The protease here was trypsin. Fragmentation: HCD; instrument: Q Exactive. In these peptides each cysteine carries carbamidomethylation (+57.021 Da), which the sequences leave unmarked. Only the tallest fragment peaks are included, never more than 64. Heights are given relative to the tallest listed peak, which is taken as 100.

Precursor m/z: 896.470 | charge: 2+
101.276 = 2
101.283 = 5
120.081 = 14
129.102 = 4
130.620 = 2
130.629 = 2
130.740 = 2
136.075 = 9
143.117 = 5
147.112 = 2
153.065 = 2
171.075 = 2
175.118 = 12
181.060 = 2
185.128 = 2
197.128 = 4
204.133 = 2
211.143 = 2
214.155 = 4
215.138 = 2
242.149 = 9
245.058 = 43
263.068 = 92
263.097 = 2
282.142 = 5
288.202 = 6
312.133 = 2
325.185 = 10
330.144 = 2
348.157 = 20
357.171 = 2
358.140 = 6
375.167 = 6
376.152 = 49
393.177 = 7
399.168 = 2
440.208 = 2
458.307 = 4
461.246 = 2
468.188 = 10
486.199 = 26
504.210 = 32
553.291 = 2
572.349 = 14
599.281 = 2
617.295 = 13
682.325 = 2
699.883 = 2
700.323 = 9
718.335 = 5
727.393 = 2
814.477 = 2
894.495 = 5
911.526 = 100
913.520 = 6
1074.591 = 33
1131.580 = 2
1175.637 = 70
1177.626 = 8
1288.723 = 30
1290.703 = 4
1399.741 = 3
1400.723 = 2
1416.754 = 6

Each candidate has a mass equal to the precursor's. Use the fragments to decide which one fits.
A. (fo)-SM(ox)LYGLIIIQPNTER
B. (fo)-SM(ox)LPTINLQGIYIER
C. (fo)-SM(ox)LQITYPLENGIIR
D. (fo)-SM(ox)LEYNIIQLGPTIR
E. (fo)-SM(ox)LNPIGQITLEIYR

Answer: C
Matches among the b and y ions: 3 for A, 3 for B, 14 for C, 4 for D and 4 for E.

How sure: 85%
Explained peaks:
mz,ion
136.075,Y immonium
175.118,y1
197.128,IT-H2O internal
211.143,PL internal
214.155,LQ-CO internal
215.138,IT internal
242.149,LQ internal
245.058,b2-H2O
263.068,b2
288.202,y2
348.157,a3
358.140,b3-H2O
376.152,b3
458.307,y4
486.199,b4-H2O
504.210,b4
572.349,y5
599.281,b5-H2O
617.295,b5
699.883,y12-H2O²⁺
700.323,b6-H2O
718.335,b6
814.477,y7
894.495,y8-NH3
911.526,y8
1074.591,y9
1175.637,y10
1288.723,y11
1399.741,y12-NH3